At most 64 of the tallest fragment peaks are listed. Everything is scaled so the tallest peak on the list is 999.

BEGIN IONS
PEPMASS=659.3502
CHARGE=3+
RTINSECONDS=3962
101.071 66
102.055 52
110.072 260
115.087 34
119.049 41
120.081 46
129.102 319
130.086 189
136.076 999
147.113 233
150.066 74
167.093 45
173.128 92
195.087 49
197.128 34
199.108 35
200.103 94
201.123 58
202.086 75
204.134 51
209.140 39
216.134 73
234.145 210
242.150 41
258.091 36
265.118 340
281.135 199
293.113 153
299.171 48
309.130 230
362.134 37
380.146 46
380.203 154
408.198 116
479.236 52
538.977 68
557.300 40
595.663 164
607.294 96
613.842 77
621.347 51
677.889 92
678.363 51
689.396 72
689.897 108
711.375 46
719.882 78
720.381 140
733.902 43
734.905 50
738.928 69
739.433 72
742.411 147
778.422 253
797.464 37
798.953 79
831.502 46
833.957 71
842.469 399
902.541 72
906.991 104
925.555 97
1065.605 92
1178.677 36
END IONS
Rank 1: YESLELC[Carbamidomethyl]RPVLQQGRK
ID confidence: confident, 99%
Explained intensity: 51%
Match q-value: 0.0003
Residues the ladder does not order: C7-R8, P9-R15
Matched peaks: {"147.113": "y1", "925.555": "y8", "621.347": "y10^2", "677.889": "y11^2", "742.411": "y12^2", "798.953": "y13^2", "842.469": "y14^2", "906.991": "y15^2", "293.113": "b2", "380.146": "b3", "129.102": "y1-H2O", "130.086": "y1-NH3", "733.902": "y12-NH3^2", "833.957": "y14-NH3^2", "362.134": "b3-H2O", "265.118": "a2", "173.128": "int(SL-CO)", "197.128": "int(PV)", "201.123": "int(SL)", "242.150": "int(LQ)", "101.071": "Imm-Q", "102.055": "Imm-E", "136.076": "Imm-Y"}

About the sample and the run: The sample was obtained from Mus musculus. Sample conditions: fraction: SAX fraction pH 11. The proteins underwent trypsin digestion. Fragmentation used: HCD.